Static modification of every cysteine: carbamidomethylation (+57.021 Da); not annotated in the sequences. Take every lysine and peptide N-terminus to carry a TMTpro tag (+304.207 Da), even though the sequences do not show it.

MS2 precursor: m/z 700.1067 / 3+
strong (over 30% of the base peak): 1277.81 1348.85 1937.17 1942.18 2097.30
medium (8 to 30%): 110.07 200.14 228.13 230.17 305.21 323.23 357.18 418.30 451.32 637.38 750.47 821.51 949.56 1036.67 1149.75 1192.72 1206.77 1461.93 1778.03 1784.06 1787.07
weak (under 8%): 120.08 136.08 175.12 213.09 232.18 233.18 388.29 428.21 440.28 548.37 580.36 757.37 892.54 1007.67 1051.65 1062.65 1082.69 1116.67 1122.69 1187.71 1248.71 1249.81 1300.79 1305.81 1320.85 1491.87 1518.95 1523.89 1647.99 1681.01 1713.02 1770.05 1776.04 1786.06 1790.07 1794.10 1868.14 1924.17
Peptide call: LKGELGAALGEK
Match probability: 0.99
Modifications: only the fixed ones
Elemental formula: C76[13C]21H167N17[15N]6O26
Calculated mass: 2097.2979 Da
Mass error: +0.2 ppm
Explained intensity: 38%
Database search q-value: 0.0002
Neutral mass: 2097.298 Da
Order not shown by the fragments: G3-E4
Ions assigned: 305.21 (cleaved tag); 357.18 (int GELG); 418.30 (b1); 451.32 (y1); 580.36 (y2); 637.38 (y3); 750.47 (y4); 821.51 (y5); 892.54 (y6); 949.56 (y7); 1036.67 (b4); 1062.65 (y8); 1149.75 (b5); 1206.77 (b6); 1248.71 (y10); 1249.81 (a7); 1277.81 (b7); 1320.85 (a8); 1348.85 (b8); 1461.93 (b9); 1518.95 (b10); 1647.99 (b11); 1681.01 (y11)

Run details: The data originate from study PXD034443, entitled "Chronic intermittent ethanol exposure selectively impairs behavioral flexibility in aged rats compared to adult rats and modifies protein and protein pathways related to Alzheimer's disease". Sample origin: Rattus norvegicus. Conditions of this sample: material: hippocampus; time: young adult (8 weeks old at start); tmt mix: ethanol gavage and water gavage rats; fraction: 13. Digestion enzyme: trypsin. The instrument used was Q Exactive HF.